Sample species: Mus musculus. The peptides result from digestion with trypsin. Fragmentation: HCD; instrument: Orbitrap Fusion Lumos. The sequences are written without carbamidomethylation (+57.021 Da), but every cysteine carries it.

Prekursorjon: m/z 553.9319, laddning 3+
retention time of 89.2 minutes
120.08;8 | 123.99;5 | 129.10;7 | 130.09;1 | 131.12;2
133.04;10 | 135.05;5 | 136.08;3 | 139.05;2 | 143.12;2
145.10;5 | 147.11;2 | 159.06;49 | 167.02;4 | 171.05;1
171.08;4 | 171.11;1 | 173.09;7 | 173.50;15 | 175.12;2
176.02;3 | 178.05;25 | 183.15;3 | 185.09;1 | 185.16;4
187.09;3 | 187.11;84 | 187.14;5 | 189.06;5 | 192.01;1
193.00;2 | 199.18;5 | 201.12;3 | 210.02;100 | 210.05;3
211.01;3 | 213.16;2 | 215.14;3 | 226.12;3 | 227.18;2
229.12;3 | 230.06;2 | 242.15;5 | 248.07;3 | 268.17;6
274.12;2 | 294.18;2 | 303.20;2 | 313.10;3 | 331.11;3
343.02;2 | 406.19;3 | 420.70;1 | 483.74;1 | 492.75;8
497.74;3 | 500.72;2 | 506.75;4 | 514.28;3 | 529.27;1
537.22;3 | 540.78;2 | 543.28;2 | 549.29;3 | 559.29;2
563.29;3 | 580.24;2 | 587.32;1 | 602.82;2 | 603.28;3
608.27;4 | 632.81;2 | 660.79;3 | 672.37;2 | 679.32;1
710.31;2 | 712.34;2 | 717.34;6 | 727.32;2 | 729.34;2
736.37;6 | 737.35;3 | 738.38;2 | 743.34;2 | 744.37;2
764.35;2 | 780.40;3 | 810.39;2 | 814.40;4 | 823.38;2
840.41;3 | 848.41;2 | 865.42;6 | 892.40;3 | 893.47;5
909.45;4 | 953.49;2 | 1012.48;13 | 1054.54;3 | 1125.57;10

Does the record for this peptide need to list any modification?
Negative.

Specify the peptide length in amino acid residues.
15 residues in total.

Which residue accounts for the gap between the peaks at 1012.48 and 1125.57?
The two peaks differ by 113.09; this matches leucine or isoleucine (L/I), residue mass 113.08.

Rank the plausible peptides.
{"ATLQEGHQFLCSTPA": "very high"}

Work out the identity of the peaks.
- 120.08: imm F
- 133.04: imm C(cam)
- 145.10: a2
- 173.09: b2
- 187.11: y2
- 268.17: b3-H2O
- 497.74: b9-H2O^2+
- 506.75: b9^2+
- 543.28: b5
- 563.29: b10^2+
- 737.35: b7
- 865.42: b8
- 1012.48: b9
- 1125.57: b10

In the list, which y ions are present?
y2.